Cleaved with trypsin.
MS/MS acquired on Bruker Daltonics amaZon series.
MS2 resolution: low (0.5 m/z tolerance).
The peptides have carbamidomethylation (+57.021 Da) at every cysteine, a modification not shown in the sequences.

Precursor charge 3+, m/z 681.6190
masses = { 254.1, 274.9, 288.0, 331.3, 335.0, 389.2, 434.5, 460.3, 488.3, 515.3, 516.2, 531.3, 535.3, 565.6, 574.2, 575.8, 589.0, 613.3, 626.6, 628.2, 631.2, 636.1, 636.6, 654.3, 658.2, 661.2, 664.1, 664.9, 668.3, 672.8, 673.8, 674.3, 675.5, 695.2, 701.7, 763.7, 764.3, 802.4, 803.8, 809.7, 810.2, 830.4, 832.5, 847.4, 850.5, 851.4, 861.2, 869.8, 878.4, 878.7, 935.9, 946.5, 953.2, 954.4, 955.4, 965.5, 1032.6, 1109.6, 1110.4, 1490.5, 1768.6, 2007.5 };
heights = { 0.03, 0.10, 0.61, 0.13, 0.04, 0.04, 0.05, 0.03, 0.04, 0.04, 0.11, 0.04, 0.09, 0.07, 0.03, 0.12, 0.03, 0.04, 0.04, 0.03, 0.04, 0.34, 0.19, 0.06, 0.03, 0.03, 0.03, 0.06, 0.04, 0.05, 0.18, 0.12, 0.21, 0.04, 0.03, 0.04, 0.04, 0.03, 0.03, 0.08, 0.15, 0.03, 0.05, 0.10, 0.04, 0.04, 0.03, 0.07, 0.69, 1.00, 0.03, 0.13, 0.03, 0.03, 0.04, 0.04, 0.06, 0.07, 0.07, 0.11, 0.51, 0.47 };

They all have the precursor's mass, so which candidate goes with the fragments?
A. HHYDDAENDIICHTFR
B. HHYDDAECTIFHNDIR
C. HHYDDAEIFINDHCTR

B, sequence HHYDDAECTIFHNDIR. b and y ions matched to peaks: 11 for A, 14 for B and 10 for C.

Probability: 99%
Ion assignments:
274.9 → b(2)
288.0 → y(2)
434.5 → b(7)++
636.1 → y(15)+++
654.3 → y(5)
668.3 → b(5)
675.5 → p-H2O+++
695.2 → b(11)++
763.7 → b(12)++
878.7 → b(14)++
953.2 → y(15)++
1490.5 → y(12)
1768.6 → y(14)